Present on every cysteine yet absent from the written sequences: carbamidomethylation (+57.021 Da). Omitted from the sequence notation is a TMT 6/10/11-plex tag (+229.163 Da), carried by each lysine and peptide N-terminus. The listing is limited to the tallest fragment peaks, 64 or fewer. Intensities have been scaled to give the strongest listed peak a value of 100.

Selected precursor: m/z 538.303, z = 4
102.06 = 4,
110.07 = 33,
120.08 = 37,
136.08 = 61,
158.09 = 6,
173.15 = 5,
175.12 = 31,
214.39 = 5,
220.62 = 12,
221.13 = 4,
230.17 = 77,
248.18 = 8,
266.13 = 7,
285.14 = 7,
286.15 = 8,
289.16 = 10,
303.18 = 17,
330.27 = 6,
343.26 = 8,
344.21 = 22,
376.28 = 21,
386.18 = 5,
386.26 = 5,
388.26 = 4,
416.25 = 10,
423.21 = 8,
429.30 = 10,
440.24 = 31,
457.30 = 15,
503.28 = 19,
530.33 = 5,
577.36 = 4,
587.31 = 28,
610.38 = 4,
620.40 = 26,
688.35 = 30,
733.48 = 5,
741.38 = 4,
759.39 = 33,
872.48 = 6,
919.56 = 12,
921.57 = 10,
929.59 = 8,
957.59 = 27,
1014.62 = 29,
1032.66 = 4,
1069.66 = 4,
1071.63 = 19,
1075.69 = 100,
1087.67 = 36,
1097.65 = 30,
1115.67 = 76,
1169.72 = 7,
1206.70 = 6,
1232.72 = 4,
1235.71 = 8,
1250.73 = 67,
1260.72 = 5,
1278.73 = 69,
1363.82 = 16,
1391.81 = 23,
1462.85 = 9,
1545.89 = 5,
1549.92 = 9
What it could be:
1) WSPKGTYLATFHQR	0.99
PTMs: only the fixed ones | Molecular formula: C95[13C]8H154N24[15N]2O24 | Monoisotopic mass: 2149.1838 Da | Explained intensity: 71% | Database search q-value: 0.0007 | Neutral mass: 2149.183 Da
Peak labels: 110.07 is immonium H, 120.08 is immonium F, 136.08 is immonium Y, 158.09 is y1-NH3, 175.12 is y1, 220.62 is y3++, 230.17 is whole tag, 266.13 is int(HQ), 285.14 is int(FH), 286.15 is y2-NH3, 303.18 is y2, 386.18 is int(TFH), 388.26 is a1, 416.25 is b1, 423.21 is y3-NH3, 440.24 is y3, 503.28 is b2, 587.31 is y4, 688.35 is y5, 741.38 is y6-H2O, 759.39 is y6, 872.48 is y7, 929.59 is a4, 957.59 is b4, 1014.62 is b5, 1087.67 is a6, 1097.65 is b6-H2O, 1115.67 is b6, 1250.73 is a7, 1260.72 is b7-H2O, 1278.73 is b7, 1363.82 is a8, 1391.81 is b8, 1462.85 is b9, 1545.89 is b10-H2O

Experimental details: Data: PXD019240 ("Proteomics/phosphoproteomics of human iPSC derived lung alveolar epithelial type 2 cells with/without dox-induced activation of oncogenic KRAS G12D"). The sample analysed here came from Homo sapiens. The peptides come from proteins digested with trypsin. The mass spectrometer was Q Exactive HF-X. Fragment peaks have been charge-reduced to 1+ wherever their charge could be determined.